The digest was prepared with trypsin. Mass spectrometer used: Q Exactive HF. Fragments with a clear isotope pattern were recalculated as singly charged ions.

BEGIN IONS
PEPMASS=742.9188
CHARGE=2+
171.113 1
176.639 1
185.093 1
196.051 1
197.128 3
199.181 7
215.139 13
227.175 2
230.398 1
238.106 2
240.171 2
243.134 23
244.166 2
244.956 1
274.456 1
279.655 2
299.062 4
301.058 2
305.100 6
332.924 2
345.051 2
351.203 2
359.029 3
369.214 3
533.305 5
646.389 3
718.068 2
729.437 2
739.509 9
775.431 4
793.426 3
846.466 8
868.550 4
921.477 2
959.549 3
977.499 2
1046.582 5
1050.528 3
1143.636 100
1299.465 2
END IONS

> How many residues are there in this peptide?
14 residues in total.

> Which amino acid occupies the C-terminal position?
The residue is arginine (R).

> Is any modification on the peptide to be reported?
No, none to report.

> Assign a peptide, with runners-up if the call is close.
  ELVPSLAEISALSR, 99%

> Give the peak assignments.
185.093 = int(PS), 197.128 = int(VP), 215.139 = a2, 243.134 = b2, 369.214 = int(PSLA), 533.305 = y5, 646.389 = y6, 775.431 = y7, 846.466 = y8, 959.549 = y9, 1046.582 = y10, 1143.636 = y11

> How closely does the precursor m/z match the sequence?
theoretical_mz=742.9196; error=-1.1 ppm.

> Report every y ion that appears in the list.
y5, y6, y7, y8, y9, y10 and y11.

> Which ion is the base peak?
m/z 1143.636 is labelled y11, which refers to the last 11 residues (PSLAEISALSR), charge 1+.

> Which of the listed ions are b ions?
b2.